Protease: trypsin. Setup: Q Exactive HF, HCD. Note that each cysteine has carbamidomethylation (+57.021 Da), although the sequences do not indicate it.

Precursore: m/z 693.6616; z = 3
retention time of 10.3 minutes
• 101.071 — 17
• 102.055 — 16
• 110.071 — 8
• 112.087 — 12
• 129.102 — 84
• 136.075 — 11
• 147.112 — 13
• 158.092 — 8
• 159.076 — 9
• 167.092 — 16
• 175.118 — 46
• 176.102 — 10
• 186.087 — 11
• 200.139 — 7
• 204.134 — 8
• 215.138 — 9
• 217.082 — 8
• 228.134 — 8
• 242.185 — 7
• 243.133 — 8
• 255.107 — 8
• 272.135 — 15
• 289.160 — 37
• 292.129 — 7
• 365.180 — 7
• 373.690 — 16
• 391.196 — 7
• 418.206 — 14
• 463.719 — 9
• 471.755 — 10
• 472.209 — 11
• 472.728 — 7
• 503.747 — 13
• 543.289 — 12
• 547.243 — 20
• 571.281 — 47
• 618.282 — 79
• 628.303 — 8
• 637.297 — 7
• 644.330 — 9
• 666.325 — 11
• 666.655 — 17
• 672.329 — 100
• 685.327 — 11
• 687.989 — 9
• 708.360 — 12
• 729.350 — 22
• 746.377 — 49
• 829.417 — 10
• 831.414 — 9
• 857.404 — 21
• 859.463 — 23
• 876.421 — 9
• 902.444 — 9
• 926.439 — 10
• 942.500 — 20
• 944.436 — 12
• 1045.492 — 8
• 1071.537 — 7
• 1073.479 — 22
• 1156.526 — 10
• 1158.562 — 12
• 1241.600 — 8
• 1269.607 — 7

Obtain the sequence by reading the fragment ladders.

For precursor m/z 693.6616 and charge 3+: neutral mass 2077.963 Da.

Take water plus a proton (19.018) as the start and read the y series from the C-terminus:
y1 175.118: +156.100 = R
y2 289.160: +114.042 = N
y3 418.206: +129.046 = E
y4 547.243: +129.037 = E
y5 618.282: +71.039 = A
y6 746.377: +128.095 = K
y7 859.463: +113.086 = L/I
From the final y ion to the full peptide (MH+): 1219.51 = an unassigned stretch

b series, reading in from the N-terminus, initial value a proton (1.007):
b2 272.135: +271.128 = a gap that may be D + R (this step gives no order)
b4 472.209: +200.074 = a gap that may be A + E (this step gives no order)
b5 571.281: +99.072 = V
b6 672.329: +101.048 = T
b7 729.350: +57.021 = G
b8 857.404: +128.054 = Q
b9 944.436: +87.032 = S
b10 1073.479: +129.043 = E

b 1073.479 plus y 859.463 differs from the neutral mass plus two protons by 147.04 = M(+15.99)

Result: <gap 271.128><gap 200.074>VTGQSEM(ox)LKAEENR, incomplete where a mass is shown. Leu and Ile weigh the same, so both are written L.

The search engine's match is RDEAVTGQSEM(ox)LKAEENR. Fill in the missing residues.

RD accounts for the 271.128 gap (calc. 271.128).
EA accounts for the 200.074 gap (calc. 200.080).
Its calculated mass is 2077.970 Da, and the precursor gives 2077.963.

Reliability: 99%
Fragment ions: y1 +R at 175.118; y2 +N at 289.160; y3 +E at 418.206; y4 +E at 547.243; y5 +A at 618.282; y6 +K at 746.377; y6^2 at 373.690; y7 +L at 859.463; y8^2 +M(ox) at 503.747; b2 +RD at 272.135; b4 +EA at 472.209; b5 +V at 571.281; b6 +T at 672.329; b7 +G at 729.350; b7^2 at 365.180; b8 +Q at 857.404; b9 +S at 944.436; b9^2 at 472.728; b10 +E at 1073.479; y1-NH3 at 158.092; y8-CH4SO at 942.500; y8-CH4SO^2 at 471.755; y9-CH4SO at 1071.537; b2-NH3 at 255.107; b9-H2O at 926.439; b9-H2O^2 at 463.719; b11-CH4SO at 1156.526; b12-CH4SO at 1269.607; a5 at 543.289; a6 at 644.330; a8 at 829.417; a10 at 1045.492; precursor-NH3^3 at 687.989; internal TG at 159.076; internal GQ at 186.087; internal KA at 200.139; internal SE at 217.082; internal LK at 242.185; imm Q at 101.071; imm E at 102.055; imm R-NH3 at 112.087